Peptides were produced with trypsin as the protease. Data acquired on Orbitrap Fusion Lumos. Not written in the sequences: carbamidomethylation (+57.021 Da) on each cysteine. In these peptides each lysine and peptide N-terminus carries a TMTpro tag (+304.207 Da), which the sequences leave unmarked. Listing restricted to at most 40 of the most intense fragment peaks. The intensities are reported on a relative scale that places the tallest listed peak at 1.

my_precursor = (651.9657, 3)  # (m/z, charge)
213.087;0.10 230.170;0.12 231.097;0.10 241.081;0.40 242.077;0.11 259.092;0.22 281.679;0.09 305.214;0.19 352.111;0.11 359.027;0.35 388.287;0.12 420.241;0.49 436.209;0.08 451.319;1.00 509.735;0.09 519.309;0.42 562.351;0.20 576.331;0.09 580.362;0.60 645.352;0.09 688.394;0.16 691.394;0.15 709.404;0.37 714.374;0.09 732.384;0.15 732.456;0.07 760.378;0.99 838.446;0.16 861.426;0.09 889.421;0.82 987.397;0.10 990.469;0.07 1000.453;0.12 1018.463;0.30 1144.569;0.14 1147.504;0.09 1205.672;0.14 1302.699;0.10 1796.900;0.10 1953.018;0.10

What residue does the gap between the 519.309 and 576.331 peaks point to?
It works out to 57.022, which fits glycine (G) (residue mass 57.021).

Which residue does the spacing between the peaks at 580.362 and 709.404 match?
The difference is 129.042, which corresponds to glutamate (E), residue mass 129.043.

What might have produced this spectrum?
DVGS[Phospho]DEEEEEK
Est. probability: 99%

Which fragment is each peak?
* 451.319 = y1
* 760.378 = b5-H3PO4
* 889.421 = b6-H3PO4
* 580.362 = y2
* 420.241 = b1
* 519.309 = b2
* 241.081 = internal-EE-H2O
* 709.404 = y3
* 1018.463 = b7-H3PO4
* 259.092 = internal-EE
* 562.351 = y2-H2O
* 305.214 = intact tag
* 838.446 = y4
* 691.394 = y3-H2O
* 231.097 = internal-EE-CO
* 987.397 = b6
* 645.352 = b4-H3PO4
* 576.331 = b3
* 1147.504 = b8-H3PO4
* 281.679 = y2-H2O(2+)

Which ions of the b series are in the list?
b1, b2, b3 and b6.

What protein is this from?
Heat shock protein HSP 90-alpha (Hsp90aa1, P07901), residues 260 to 270.